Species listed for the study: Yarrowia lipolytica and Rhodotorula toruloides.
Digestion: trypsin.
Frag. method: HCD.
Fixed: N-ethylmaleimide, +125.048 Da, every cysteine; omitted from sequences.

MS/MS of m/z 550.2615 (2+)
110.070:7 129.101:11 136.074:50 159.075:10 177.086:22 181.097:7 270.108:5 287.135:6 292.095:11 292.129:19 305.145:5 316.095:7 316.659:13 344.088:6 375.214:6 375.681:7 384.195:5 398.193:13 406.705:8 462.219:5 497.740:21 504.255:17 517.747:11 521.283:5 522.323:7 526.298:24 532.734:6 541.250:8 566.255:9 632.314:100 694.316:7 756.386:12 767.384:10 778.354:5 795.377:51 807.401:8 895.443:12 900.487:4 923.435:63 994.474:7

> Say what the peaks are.
* 177.086 = y2 +AS
* 305.145 = y3 +Q
* 375.214 = b3 +RFA
* 504.255 = b4 +E
* 632.314 = b5 +Q
* 316.659 = b5++
* 795.377 = b6 +Y
* 398.193 = b6++
* 923.435 = b7 +Q
* 462.219 = b7++
* 994.474 = b8 +A
* 497.740 = b8++
* 159.075 = y2-H2O
* 287.135 = y3-H2O
* 778.354 = b6-NH3
* 767.384 = a6
* 895.443 = a7
* 541.250 = precursor-H2O++
* 292.129 = QY internal
* 136.074 = imm. Y

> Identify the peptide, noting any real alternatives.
{"RFAEQYQAS": "firm, 99%"}